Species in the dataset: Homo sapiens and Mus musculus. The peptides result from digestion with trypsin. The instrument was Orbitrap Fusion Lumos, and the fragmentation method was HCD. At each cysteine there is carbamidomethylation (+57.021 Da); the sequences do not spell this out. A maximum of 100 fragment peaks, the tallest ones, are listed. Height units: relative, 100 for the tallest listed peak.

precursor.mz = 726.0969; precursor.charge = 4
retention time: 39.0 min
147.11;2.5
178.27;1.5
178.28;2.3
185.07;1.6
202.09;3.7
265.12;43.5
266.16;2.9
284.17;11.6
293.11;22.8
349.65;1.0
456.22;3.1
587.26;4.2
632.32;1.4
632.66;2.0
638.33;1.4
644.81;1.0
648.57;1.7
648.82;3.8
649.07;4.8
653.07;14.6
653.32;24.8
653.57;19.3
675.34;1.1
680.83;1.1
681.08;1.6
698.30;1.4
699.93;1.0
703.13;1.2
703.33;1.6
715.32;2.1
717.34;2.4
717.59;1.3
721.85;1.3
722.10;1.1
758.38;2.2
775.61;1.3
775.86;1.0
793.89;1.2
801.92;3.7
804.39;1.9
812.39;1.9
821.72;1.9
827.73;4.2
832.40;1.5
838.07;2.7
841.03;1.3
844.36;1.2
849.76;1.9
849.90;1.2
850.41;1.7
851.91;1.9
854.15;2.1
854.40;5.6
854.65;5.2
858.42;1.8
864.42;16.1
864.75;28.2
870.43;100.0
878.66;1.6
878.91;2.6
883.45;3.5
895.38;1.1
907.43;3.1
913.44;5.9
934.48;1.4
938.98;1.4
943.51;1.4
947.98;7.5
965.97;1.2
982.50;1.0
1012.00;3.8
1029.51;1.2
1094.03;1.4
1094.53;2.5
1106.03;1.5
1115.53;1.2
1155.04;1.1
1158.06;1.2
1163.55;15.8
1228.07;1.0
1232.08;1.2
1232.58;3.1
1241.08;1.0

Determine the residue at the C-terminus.
K (lysine).

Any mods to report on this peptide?
No, none.

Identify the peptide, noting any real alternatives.
1. YEPTNVRYLWERSSLYEQMGDHK: 99%

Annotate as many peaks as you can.
mz,ion
147.11,y1
284.17,y2
456.22,y4
587.26,y5
715.32,y6
844.36,y7
838.07,y20 3+
870.43,y21 3+
653.07,y21 4+
913.44,y22 3+
293.11,b2
947.98,b15 2+
632.32,b15 3+
1029.51,b16 2+
1094.03,b17 2+
1158.06,b18 2+
266.16,y2-H2O
698.30,y6-NH3
349.65,y6-NH3 2+
653.32,b10-NH3 2+
717.34,b11-H2O 2+
938.98,b15-H2O 2+
265.12,a2
721.85,precursor-NH3 4+
632.66,b15 3+ isotope
722.10,precursor-NH3 4+ isotope
1094.53,b17 2+ isotope